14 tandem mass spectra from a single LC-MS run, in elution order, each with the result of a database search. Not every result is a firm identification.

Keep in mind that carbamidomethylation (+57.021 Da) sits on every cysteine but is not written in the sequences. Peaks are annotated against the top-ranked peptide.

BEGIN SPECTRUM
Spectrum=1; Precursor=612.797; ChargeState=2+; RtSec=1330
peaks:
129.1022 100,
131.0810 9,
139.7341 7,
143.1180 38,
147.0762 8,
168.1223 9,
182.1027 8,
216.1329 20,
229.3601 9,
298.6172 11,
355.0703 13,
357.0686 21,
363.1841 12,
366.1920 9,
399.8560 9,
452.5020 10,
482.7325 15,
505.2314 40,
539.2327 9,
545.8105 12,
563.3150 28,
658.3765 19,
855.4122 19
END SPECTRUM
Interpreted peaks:
y1-H2O: 129.1022
b2: 216.1329
y3: 363.1841
y9++: 505.2314
y6: 658.3765
Proposed peptides:
- SKPSS(+79.97)PVVSEK, 55%
- SKPS(+79.97)SPVVSEK, 35%
The peaks do not settle the modification site.
Protein match: SAM and SH3 domain-containing protein 3 (SASH3, O75995) | Species: Homo sapiens

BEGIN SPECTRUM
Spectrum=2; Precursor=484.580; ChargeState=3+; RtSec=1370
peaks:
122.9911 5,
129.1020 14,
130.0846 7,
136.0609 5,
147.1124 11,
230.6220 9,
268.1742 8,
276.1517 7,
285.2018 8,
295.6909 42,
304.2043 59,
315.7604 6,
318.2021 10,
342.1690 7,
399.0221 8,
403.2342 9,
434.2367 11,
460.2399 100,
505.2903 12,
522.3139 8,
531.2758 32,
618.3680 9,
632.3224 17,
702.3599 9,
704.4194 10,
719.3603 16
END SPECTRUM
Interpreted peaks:
y1-H2O: 129.1020
y1-NH3: 130.0846
y1: 147.1124
y4++: 230.6220
b2-NH3: 268.1742
y2: 276.1517
b2: 285.2018
b6-H3PO4++: 318.2021
y4: 460.2399
b5-H3PO4: 522.3139
y5: 531.2758
y6: 632.3224
y7: 719.3603
Proposed peptides:
- KRPAS(+79.97)LSTAPSEK, 98%
Mods: phosphorylation on S5 | Explained intensity: 56% | Bond coverage: 7 of 12 | Protein match: Centrosomal protein of 131 kDa (CEP131, Q9UPN4) | Species: Homo sapiens

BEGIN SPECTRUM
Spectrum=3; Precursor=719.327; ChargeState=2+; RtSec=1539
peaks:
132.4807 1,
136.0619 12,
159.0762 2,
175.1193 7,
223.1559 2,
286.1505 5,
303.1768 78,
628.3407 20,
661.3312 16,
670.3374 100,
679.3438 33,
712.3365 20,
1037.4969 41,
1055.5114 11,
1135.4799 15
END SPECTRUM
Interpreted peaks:
b2: 159.0762
y1: 175.1193
y2-NH3: 286.1505
y2: 303.1768
y5: 628.3407
precursor-H3PO4++: 670.3374
b8-H3PO4: 712.3365
b11-H3PO4: 1037.4969
b11: 1135.4799
Proposed peptides:
- ASSSGPRS(+79.97)PLDQR, 70%
- ASS(+79.97)SGPRSPLDQR, 10%
- ASSS(+79.97)GPRSPLDQR, 5%
The peaks do not settle the modification site.
Protein match: Chromodomain-helicase-DNA-binding protein 1 (CHD1, O14646) | Species: Homo sapiens

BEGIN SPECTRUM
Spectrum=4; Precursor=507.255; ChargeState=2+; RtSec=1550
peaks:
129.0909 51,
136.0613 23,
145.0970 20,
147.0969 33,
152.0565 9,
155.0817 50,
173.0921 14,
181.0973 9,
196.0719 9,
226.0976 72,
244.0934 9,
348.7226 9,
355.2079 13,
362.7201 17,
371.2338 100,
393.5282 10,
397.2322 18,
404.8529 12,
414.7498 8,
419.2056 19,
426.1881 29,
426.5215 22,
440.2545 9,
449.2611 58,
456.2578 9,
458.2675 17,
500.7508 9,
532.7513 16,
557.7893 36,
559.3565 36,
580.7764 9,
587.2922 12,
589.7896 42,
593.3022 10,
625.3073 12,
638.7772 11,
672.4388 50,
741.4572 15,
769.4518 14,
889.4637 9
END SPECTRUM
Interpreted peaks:
b3-H3PO4: 244.0934
y7-H3PO4++: 371.2338
y8-H3PO4++: 414.7498
precursor-H3PO4++: 458.2675
y5: 559.3565
y6: 672.4388
y7-H3PO4: 741.4572
Proposed peptides:
- SSS(+79.97)LGNLKK, 90%
Mods: phosphorylation on S3 | Explained intensity: 25% | Bond coverage: 2 of 8 | Protein match: Liprin-beta-1 (PPFIBP1, Q86W92) | Species: Homo sapiens

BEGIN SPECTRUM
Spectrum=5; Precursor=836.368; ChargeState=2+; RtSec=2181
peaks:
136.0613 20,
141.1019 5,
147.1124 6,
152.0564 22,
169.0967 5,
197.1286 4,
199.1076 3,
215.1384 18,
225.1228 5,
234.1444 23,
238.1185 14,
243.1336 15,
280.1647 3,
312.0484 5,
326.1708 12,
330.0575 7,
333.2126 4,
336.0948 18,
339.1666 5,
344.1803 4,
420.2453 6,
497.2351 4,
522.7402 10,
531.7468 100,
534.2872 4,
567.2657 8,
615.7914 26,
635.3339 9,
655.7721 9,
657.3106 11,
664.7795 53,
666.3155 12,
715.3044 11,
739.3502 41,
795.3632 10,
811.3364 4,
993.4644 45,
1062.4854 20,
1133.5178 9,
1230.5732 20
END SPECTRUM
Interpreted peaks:
internal PA-CO: 141.1019
y1: 147.1124
internal PA: 169.0967
internal TP: 199.1076
a2: 215.1384
b2-H2O: 225.1228
y2: 234.1444
b2: 243.1336
b3-H2O: 326.1708
y3: 333.2126
internal PAS(+79.97): 336.0948
b3: 344.1803
y4: 420.2453
y9++: 497.2351
y10-H3PO4++: 531.7468
y5: 534.2872
y11-H3PO4++: 567.2657
y12-H3PO4++: 615.7914
y6: 635.3339
y12-H2O++: 655.7721
y12++: 664.7795
y13-H3PO4++: 666.3155
y13++: 715.3044
y7: 795.3632
y9: 993.4644
y10-H3PO4: 1062.4854
y11-H3PO4: 1133.5178
y12-H3PO4: 1230.5732
Proposed peptides:
- ELTPAS(+79.97)PTCTNSVSK, 99%
Mods: phosphorylation on S6 | Explained intensity: 76% | Bond coverage: 10 of 14 | Protein match: DNA excision repair protein ERCC-5 (ERCC5, P28715) | Species: Homo sapiens

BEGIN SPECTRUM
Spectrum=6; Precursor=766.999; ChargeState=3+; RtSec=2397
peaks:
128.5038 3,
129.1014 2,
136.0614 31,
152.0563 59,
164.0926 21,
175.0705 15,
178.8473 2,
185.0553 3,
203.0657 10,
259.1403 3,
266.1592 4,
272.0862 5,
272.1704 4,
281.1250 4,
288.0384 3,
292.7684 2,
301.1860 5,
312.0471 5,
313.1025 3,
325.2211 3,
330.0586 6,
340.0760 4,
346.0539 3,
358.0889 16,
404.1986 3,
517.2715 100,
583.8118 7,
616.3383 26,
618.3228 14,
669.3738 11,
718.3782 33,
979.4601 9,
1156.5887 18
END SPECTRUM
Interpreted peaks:
a2: 175.0705
b2-H2O: 185.0553
b2: 203.0657
y5++: 259.1403
b3-H2O: 272.0862
y5: 517.2715
y6: 616.3383
y11: 1156.5887
Proposed peptides:
- DSSDSADGRAT(+79.97)PSENLVPSSAR, 30%
- DSS(+79.97)DSADGRATPSENLVPSSAR, 15%
- DSSDS(+79.97)ADGRATPSENLVPSSAR, 10%
The peaks do not settle the modification site.

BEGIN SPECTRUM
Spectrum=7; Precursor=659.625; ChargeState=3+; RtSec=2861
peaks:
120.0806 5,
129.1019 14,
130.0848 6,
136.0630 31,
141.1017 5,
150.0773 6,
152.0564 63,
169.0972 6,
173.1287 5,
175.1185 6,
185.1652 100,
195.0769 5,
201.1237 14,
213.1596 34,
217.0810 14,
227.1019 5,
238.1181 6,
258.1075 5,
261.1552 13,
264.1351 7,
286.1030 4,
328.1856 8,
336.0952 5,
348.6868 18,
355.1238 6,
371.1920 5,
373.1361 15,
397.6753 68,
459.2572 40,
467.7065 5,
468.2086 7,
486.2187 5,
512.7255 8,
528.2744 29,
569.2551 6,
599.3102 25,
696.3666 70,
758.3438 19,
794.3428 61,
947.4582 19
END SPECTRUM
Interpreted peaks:
y1-H2O: 129.1019
y1-NH3: 130.0848
internal AP-CO: 141.1017
internal AP: 169.0972
internal SL-CO: 173.1287
a2: 185.1652
internal SL: 201.1237
b2: 213.1596
internal DT: 217.0810
y2: 261.1552
b3: 328.1856
internal PAS(+79.97): 336.0952
y7-H3PO4++: 348.6868
y7++: 397.6753
y4: 459.2572
y9-H2O++: 467.7065
y5-H3PO4: 528.2744
y6-H3PO4: 599.3102
y7-H3PO4: 696.3666
y7: 794.3428
Proposed peptides:
- VLDTSSLT(+79.97)QSAPAS(+79.97)PTNK, 30%
- VLDTSSLTQS(+79.97)APAS(+79.97)PTNK, 25%
- VLDTSS(+79.97)LTQSAPAS(+79.97)PTNK, 15%
- VLDTS(+79.97)SLTQSAPAS(+79.97)PTNK, 10%
The peaks do not settle the modification site.
Protein match: Regulatory-associated protein of mTOR (RPTOR, Q8N122) | Species: Homo sapiens

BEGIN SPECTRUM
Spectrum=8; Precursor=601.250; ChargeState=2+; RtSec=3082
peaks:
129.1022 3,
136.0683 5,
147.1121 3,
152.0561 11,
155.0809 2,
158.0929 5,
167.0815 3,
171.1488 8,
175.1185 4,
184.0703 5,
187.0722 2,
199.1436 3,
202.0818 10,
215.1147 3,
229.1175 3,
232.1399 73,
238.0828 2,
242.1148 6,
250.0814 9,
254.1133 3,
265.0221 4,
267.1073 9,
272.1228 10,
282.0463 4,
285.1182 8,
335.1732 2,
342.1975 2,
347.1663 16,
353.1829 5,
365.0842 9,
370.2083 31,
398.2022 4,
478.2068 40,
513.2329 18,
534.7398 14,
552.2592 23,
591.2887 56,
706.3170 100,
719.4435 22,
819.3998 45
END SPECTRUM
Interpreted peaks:
y1-NH3: 158.0929
y1: 175.1185
b2-H3PO4: 184.0703
y2-NH3: 215.1147
internal LD: 229.1175
y2: 232.1399
b2-NH3: 265.0221
b2: 282.0463
b3-H3PO4: 285.1182
y3: 347.1663
b3-H2O: 365.0842
b4-H3PO4: 398.2022
y4: 478.2068
b5-H3PO4: 513.2329
precursor-H3PO4++: 552.2592
y5: 591.2887
y6: 706.3170
y7: 819.3998
Proposed peptides:
- S(+79.97)NTLDIMDGR, 95%
Mods: phosphorylation on S1 | Explained intensity: 72% | Bond coverage: 8 of 9 | Protein match: Protein furry homolog-like (FRYL, O94915) | Species: Homo sapiens

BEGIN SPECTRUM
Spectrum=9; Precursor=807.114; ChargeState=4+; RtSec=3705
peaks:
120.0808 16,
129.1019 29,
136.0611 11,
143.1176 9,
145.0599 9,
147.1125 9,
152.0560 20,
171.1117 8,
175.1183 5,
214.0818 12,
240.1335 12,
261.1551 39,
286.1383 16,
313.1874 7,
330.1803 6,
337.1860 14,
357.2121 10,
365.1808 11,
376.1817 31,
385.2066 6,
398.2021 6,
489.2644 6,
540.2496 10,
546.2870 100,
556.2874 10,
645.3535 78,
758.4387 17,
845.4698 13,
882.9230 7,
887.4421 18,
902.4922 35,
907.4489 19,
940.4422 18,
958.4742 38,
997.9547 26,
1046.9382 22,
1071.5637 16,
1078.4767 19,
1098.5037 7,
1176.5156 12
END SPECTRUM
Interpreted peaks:
imm F: 120.0808
y1-H2O: 129.1019
internal GI-CO: 143.1176
internal SG: 145.0599
y1: 147.1125
internal GI: 171.1117
y2: 261.1551
internal GID: 286.1383
b3-H2O: 330.1803
internal GSLV: 357.2121
y3: 376.1817
internal VGID: 385.2066
y4: 489.2644
y5: 546.2870
b5: 556.2874
y6: 645.3535
y7: 758.4387
y8: 845.4698
b17-H3PO4++: 882.9230
b8: 887.4421
y9: 902.4922
b18-H3PO4++: 940.4422
b9: 958.4742
b19-H3PO4++: 997.9547
b19++: 1046.9382
b10: 1071.5637
Proposed peptides:
- FSLAHSMLAISGHLDS(+79.97)DDDSGSGSLVGIDNK, 60%
- FSLAHSMLAIS(+79.97)GHLDSDDDSGSGSLVGIDNK, 35%
The peaks do not settle the modification site.
Protein match: TSC22 domain family protein 4 (TSC22D4, Q9Y3Q8) | Species: Homo sapiens

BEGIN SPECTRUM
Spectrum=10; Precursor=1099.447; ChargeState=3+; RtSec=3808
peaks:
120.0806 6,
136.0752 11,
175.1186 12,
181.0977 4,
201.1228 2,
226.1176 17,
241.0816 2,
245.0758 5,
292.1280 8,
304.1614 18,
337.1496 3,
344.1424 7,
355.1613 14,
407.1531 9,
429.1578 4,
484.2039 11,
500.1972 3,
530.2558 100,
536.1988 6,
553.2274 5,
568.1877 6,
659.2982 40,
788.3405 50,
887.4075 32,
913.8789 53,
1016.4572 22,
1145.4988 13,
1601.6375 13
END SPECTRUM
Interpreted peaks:
imm F: 120.0806
imm Y: 136.0752
y1: 175.1186
internal VT: 201.1228
internal PQ: 226.1176
internal DE: 245.0758
b2: 292.1280
y2: 304.1614
internal EPQ-H2O: 337.1496
internal DEV: 344.1424
internal EPQ: 355.1613
b3: 407.1531
internal EPQE: 484.2039
y4: 530.2558
b4: 536.1988
y5: 659.2982
y6: 788.3405
y7: 887.4075
y15-H3PO4++: 913.8789
y8: 1016.4572
y9: 1145.4988
y13-H3PO4: 1601.6375
Proposed peptides:
- YQDEVFGGFVTEPQEES(+79.97)EEEVEEPEER, 99%
Mods: phosphorylation on S17 | Explained intensity: 95% | Bond coverage: 11 of 26 | Protein match: Ras GTPase-activating protein-binding protein 1 (G3BP1, Q13283) | Species: Homo sapiens

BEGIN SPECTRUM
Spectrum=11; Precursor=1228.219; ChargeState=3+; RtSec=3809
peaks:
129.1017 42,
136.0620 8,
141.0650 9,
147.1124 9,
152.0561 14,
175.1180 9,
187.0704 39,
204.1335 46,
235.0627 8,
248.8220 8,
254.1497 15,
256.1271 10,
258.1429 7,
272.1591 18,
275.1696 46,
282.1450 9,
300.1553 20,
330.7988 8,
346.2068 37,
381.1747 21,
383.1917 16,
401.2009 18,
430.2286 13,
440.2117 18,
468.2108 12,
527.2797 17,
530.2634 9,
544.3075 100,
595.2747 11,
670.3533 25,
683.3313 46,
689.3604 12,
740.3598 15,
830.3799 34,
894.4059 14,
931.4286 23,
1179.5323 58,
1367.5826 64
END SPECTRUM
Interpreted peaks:
y1-H2O: 129.1017
y1: 147.1124
b2: 187.0704
y2: 204.1335
internal TGP: 256.1271
y3-NH3: 258.1429
a3: 272.1591
y3: 275.1696
b3-H2O: 282.1450
b3: 300.1553
y4: 346.2068
internal PPAD: 381.1747
b4-H2O: 383.1917
b4: 401.2009
y5-NH3: 430.2286
b5-H2O: 440.2117
y6-NH3: 527.2797
y6: 544.3075
y8-H3PO4: 670.3533
y9-H3PO4: 830.3799
y10-H3PO4: 931.4286
y14-H3PO4: 1367.5826
Proposed peptides:
- EGITGPPADSSKPIGPDDAIDALSSDFTCGS(+79.97)PTAAGK, 90%
Mods: phosphorylation on S31 | Explained intensity: 71% | Bond coverage: 8 of 36 | Protein match: Calpastatin (CAST, P20810) | Species: Homo sapiens

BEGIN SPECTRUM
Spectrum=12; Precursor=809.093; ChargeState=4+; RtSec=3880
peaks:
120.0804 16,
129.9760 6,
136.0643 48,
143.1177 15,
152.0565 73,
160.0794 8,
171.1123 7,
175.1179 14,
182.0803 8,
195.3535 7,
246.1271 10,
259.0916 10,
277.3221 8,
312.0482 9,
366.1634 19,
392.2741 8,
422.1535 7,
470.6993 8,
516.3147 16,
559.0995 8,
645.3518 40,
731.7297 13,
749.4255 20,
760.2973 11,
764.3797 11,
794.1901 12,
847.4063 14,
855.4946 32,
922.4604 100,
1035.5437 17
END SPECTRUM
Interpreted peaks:
y1: 175.1179
internal YEE: 422.1535
y4: 516.3147
y5: 645.3518
y7: 922.4604
y8: 1035.5437
Proposed peptides:
- MT(+79.97)EEEVEMLVAGHEDSNGCINYEELVR, 30%
- MTEEEVEMLVAGHEDS(+79.97)NGCINYEELVR, 30%
The peaks do not settle the modification site.

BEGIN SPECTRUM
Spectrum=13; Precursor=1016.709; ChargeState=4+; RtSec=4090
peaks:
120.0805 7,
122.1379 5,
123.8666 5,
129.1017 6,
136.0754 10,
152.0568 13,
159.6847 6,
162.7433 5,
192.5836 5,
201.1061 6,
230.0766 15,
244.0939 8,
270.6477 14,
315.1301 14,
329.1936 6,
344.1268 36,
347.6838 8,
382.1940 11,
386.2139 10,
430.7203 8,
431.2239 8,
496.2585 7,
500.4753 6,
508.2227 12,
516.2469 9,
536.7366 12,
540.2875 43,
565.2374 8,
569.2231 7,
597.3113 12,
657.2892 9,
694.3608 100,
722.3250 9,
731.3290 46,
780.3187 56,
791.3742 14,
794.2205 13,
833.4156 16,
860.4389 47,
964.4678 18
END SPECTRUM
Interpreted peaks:
imm Y: 136.0754
b2: 230.0766
internal NE: 244.0939
y6++: 270.6477
internal NEA: 315.1301
y3: 329.1936
internal PMD: 344.1268
y8++: 347.6838
y9-H3PO4++: 382.1940
y4: 386.2139
y10-H3PO4++: 430.7203
y10-H3PO4++ M+1: 431.2239
y11++: 508.2227
y13-H3PO4++: 516.2469
y12++: 536.7366
y6: 540.2875
y13++: 565.2374
b5-NH3: 569.2231
y7: 597.3113
b6: 657.2892
y8: 694.3608
y17-H3PO4++: 731.3290
y17++: 780.3187
y10-H3PO4: 860.4389
Proposed peptides:
- NDINEAVALLTNERPGLDYGGYEPMDSGGGPS(+79.97)PGPGGGPR, 90%
Mods: phosphorylation on S32 | Explained intensity: 78% | Bond coverage: 11 of 39 | Protein match: Ubiquitin carboxyl-terminal hydrolase 24 (USP24, Q9UPU5) | Species: Homo sapiens

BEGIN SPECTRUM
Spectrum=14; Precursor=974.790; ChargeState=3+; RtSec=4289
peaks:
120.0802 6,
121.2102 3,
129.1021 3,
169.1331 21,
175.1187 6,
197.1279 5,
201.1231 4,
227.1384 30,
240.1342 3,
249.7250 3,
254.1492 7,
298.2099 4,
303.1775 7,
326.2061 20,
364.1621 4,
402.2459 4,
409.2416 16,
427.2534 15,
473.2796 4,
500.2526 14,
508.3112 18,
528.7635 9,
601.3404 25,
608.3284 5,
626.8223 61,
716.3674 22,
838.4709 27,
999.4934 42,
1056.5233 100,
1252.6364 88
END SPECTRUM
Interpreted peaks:
internal PV-CO: 169.1331
y1: 175.1187
internal PV: 197.1279
internal VT: 201.1231
b2: 227.1384
internal PVG: 254.1492
a3: 298.2099
y2: 303.1775
b3: 326.2061
y3: 402.2459
b4-H2O: 409.2416
b4: 427.2534
y4: 473.2796
y8++: 500.2526
b5-H2O: 508.3112
y9++: 528.7635
y5: 601.3404
y11++: 626.8223
y6: 716.3674
b8-H3PO4: 838.4709
y8: 999.4934
y9: 1056.5233
y11: 1252.6364
Proposed peptides:
- (+42.01)-ALVTVSRS(+79.97)PPGS(+79.97)GASTPVGPWDQAVQR, 35%
- (+42.01)-ALVTVSRS(+79.97)PPGSGAST(+79.97)PVGPWDQAVQR, 30%
- (+42.01)-ALVTVSRS(+79.97)PPGSGAS(+79.97)TPVGPWDQAVQR, 20%
The peaks do not settle the modification site.

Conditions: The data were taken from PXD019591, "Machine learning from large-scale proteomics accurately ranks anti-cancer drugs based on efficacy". Source species: Homo sapiens. The sample: material: cancer cell line. Proteolysis was carried out with trypsin. Recorded on Q Exactive Plus.